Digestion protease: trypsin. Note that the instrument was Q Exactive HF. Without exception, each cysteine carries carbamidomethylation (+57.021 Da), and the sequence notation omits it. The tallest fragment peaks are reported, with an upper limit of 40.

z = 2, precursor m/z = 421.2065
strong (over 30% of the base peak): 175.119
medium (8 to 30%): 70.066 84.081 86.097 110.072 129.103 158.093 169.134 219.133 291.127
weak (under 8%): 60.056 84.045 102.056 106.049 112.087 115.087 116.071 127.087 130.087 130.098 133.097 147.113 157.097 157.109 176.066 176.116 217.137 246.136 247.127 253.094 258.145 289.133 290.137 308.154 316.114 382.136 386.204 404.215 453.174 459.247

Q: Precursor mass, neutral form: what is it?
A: That works out to 840.398 Da: (m/z − 1.00728) × 2.

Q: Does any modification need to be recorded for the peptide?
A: None.

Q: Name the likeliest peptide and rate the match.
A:
1) HDEAIEK: 0.95

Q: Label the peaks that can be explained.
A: y1 (147.113), b2 (253.094), b3 (382.136), b4 (453.174), y1-H2O (129.103), y1-NH3 (130.087), y2-H2O (258.145), immonium E-H2O (84.045), immonium K-NH3 (84.081), immonium L/I (86.097), immonium E (102.056), immonium H (110.072)

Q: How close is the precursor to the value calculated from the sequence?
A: From the calculated m/z, 421.2061, an error of +0.8 ppm follows.